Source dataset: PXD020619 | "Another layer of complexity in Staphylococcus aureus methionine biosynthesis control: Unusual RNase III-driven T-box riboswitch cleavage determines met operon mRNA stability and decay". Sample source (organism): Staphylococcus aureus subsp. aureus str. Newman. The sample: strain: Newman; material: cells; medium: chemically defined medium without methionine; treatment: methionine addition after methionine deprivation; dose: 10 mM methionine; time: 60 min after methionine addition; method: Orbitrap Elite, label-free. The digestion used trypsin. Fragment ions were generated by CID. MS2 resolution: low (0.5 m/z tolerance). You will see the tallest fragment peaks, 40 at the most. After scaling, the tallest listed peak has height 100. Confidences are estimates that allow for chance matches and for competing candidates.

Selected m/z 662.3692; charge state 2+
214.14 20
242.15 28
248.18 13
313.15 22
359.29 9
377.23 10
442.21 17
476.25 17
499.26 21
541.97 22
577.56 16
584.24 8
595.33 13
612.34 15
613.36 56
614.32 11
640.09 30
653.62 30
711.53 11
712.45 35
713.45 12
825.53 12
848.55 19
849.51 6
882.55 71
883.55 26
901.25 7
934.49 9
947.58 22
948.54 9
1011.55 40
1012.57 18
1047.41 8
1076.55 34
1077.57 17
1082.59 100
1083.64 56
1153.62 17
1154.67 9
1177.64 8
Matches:
1. [Carbamidomethyl]-IAAEGLVHVETK, fairly high, 90%
Molecular formula: C58H98N16O19
Calculated mass: 1322.7194 Da
Precursor mass error: +3.3 ppm
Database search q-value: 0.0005
Precursor neutral mass: 1322.724 Da
Order not fixed by the main ion series: none
Fragment ions:
a2: 214.14
b2: 242.15
y2: 248.18
b3: 313.15
y3-H2O: 359.29
y3: 377.23
b4: 442.21
y4: 476.25
b5: 499.26
y10^2: 541.97
y11^2: 577.56
y5-H2O: 595.33
b6: 612.34
y5: 613.36
y5 iso1: 614.32
p-H2O^2: 653.62
b7: 711.53
y6: 712.45
y6 iso1: 713.45
y7: 825.53
b8: 848.55
b8 iso1: 849.51
y8: 882.55
y8 iso1: 883.55
b9: 947.58
b9 iso1: 948.54
y9: 1011.55
y9 iso1: 1012.57
b10: 1076.55
b10 iso1: 1077.57
y10: 1082.59
y10 iso1: 1083.64
y11: 1153.62
y11 iso1: 1154.67
b11: 1177.64